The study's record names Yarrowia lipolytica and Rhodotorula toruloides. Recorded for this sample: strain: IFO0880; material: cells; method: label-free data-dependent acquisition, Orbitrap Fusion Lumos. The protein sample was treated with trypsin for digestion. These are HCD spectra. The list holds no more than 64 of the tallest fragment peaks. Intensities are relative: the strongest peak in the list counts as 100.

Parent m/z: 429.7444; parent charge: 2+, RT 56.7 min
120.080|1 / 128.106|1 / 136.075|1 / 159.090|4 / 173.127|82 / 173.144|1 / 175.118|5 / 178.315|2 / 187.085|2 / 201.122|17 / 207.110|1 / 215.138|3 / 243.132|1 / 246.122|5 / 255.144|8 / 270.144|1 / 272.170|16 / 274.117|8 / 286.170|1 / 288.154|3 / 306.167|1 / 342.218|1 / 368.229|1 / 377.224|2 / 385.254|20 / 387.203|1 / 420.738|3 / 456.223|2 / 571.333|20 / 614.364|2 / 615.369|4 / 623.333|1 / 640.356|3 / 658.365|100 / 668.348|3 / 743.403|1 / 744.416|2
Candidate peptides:
1. LSSWLPR | 98%
Chemical formula: C40H63N11O10; Monoisotopic mass: 857.4759 Da; Precursor mass error: -2.0 ppm; Share of listed intensity explained: 90%; Bonds covered: 5 of 6; From protein: Uncharacterized protein (AAT19DRAFT_12454, A0A2T0AGA5); Residues: 35-41; Taxon: Rhodotorula toruloides; Order taken from the database: L1-S2
Peak assignments: 175.118 -> y1, 272.170 -> y2, 385.254 -> y3, 571.333 -> y4, 286.170 -> y4²⁺, 658.365 -> y5, 201.122 -> b2, 288.154 -> b3, 255.144 -> y2-NH3, 368.229 -> y3-NH3, 640.356 -> y5-H2O, 270.144 -> b3-H2O, 456.223 -> b4-H2O, 173.127 -> a2, 420.738 -> precursor-H2O²⁺, 246.122 -> int. SW-CO, 274.117 -> int. SW, 387.203 -> int. SWL, 159.090 -> imm W